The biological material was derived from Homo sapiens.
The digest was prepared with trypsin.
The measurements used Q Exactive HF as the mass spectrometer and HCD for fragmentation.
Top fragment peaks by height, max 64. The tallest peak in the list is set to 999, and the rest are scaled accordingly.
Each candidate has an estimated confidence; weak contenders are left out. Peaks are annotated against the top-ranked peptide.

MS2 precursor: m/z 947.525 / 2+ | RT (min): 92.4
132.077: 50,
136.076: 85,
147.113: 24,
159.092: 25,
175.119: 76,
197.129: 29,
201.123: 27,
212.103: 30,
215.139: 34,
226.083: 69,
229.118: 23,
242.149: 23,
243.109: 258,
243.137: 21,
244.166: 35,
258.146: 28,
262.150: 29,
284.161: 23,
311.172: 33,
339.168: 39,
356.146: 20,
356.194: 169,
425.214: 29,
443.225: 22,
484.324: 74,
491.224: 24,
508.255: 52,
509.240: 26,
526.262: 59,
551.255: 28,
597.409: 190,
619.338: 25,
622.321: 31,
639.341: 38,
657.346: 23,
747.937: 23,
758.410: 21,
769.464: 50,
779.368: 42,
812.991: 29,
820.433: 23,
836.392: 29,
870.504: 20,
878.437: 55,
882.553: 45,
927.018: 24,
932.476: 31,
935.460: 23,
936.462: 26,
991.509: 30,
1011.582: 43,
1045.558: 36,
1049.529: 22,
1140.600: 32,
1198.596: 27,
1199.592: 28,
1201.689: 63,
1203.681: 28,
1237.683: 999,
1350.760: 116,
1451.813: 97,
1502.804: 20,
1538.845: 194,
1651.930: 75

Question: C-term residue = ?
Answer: R, that is, arginine.

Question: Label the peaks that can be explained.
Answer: y(1) +R at 175.119, y(4) +PLV at 484.324, y(5) +L at 597.409, y(7) +GD at 769.464, y(9) +EL at 1011.582, y(11) +PE at 1237.683, y(11) 2+ at 619.338, y(12) +L at 1350.760, y(13) +T at 1451.813, y(14) +S at 1538.845, y(15) +L at 1651.930, b(2) +NQ at 243.109, b(3) +L at 356.194, b(4) +S at 443.225, b(2)-NH3 at 226.083, b(3)-NH3 at 339.168, b(4)-H2O at 425.214, b(5)-H2O at 526.262, b(6)-H2O at 639.341, internal TL-H2O at 197.129, internal LS at 201.123, internal TL at 215.139, internal DL at 229.118, internal QL at 242.149, internal EL at 243.137, internal PEE at 356.146

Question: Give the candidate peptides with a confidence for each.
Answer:
#1 NQLSTLPEELGDLPLVR [secure]

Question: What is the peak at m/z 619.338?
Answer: Peak m/z 619.338 -> y(11) 2+: the last 11 residues (PEELGDLPLVR), charge 2+.

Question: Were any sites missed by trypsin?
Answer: Count: 0.